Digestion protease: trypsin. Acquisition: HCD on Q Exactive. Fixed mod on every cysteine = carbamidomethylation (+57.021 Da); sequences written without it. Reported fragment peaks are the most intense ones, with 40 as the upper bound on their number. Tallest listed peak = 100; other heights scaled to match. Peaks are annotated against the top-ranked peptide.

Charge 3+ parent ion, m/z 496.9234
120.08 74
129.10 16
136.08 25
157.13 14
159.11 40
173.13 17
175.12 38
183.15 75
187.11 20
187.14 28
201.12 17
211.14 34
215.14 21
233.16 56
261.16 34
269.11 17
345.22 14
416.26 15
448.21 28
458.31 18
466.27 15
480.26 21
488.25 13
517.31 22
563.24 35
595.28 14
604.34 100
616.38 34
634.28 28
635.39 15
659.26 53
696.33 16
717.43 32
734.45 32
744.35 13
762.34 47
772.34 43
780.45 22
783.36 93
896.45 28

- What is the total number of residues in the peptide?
  12 residues.

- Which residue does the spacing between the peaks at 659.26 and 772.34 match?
  Gap 113.08: leucine or isoleucine (L/I), residue mass 113.08.

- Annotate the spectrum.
  y1+ +R at 175.12, y3+ +LQ at 416.26, y4+ +T at 517.31, y5+ +S at 604.34, y6+ +I at 717.43, b2+ +MH at 269.11, b5+ +FQD at 659.26, b6+ +I at 772.34, a6+ at 744.35, Imm-F at 120.08

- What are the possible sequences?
  #1 MHFQDIISTLQR	0.99

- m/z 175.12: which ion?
  For m/z 175.12, the assignment is y1+: the last residue (R), charge 1+.

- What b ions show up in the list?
  b2, b5 and b6.

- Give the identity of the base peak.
  At m/z 604.34 the ion is y5+, which denotes the last 5 residues (STLQR), charge 1+.

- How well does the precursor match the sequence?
  m/z calculated: 496.9258. Resulting error: -4.8 ppm.